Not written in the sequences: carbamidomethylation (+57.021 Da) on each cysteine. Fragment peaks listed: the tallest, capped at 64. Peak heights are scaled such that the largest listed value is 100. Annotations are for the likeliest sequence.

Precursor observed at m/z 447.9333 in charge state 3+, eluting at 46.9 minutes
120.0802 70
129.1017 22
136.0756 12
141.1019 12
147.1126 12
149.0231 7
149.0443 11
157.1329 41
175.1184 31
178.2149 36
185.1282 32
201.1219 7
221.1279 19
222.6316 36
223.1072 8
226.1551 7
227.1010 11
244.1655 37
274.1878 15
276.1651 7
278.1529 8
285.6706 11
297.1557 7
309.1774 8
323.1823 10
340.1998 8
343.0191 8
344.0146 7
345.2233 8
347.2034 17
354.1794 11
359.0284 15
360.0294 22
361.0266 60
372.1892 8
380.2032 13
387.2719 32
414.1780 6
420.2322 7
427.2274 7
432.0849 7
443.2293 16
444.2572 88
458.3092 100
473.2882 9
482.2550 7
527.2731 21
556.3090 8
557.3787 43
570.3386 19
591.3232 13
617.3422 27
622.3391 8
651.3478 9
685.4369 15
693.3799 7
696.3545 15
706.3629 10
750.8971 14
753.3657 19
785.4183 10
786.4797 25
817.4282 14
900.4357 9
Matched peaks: 175.1184 -> y1 +R; 274.1878 -> y2 +V; 387.2719 -> y3 +I; 458.3092 -> y4 +A; 557.3787 -> y5 +V; 685.4369 -> y6 +Q; 786.4797 -> y7 +T; 185.1282 -> b2 +LA; 556.3090 -> b4 +EK[+114.0429]; 785.4183 -> b6 +TQ; 157.1329 -> a2
Ranking:
* LAEK[+114.0429]TQVAIVR 0.99
Precursor mass error: +0.4 ppm | Matched intensity: 29% | Cleavages seen: 8 of 10 | Protein: Exportin-5 (XPO5, Q9HAV4) | Protein positions: 54-64 | Stretches of unproven order: L1-A2, E3-K4

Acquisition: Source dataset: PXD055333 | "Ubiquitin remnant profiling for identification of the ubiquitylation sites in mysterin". The sample was sourced from Homo sapiens. Experimental condition: strain: HEK293T; material: cells; genotype: mysterin RING finger mutant (H4014N) overexpression; extract: K-ε-GG ubiquitin remnant peptide enrichment. The proteins were cleaved with trypsin. Which instrument and fragmentation? Orbitrap Fusion Lumos and HCD.